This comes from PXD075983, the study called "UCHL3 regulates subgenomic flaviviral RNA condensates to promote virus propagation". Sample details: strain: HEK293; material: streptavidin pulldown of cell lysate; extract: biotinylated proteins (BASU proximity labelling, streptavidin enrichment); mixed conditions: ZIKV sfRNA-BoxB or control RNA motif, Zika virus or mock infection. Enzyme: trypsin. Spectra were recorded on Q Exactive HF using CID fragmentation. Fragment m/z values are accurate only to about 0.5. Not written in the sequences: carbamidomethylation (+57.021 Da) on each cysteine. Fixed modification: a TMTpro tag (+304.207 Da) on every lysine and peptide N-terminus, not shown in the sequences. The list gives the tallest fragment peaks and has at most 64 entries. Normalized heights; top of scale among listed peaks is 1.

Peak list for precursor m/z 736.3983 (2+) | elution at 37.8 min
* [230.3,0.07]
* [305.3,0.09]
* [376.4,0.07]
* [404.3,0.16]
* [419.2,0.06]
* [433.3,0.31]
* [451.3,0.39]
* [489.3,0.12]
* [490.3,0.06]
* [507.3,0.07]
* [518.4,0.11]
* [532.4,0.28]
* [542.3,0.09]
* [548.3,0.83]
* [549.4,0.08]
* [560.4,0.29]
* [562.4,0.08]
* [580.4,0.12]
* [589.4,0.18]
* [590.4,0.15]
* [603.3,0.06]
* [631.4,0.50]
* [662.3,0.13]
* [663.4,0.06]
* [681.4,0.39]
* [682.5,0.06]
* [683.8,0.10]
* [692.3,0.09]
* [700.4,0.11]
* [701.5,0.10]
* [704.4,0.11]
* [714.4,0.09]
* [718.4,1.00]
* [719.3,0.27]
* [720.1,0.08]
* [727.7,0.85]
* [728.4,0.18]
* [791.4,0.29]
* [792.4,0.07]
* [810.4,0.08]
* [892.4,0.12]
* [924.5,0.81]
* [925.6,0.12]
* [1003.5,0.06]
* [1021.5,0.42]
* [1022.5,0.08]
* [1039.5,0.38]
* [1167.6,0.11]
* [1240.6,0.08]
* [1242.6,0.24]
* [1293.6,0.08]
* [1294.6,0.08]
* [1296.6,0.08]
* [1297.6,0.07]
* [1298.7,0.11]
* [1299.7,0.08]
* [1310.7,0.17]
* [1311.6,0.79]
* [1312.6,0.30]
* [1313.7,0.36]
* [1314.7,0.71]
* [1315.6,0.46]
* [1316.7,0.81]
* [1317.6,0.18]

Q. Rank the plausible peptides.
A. QDNETEK
Match confidence: 99%

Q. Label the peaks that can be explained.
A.
b1+: 433.3
y1+: 451.3
b2+: 548.3
b2+ iso1: 549.4
y2-H2O+: 562.4
y2+: 580.4
b3+: 662.3
y3+: 681.4
y3+ iso1: 682.5
parent-H2O++: 727.7
parent-NH3++: 728.4
b4+: 791.4
y4+: 810.4
b5+: 892.4
y5+: 924.5
y5+ iso1: 925.6
b6-H2O+: 1003.5
b6+: 1021.5
y6+: 1039.5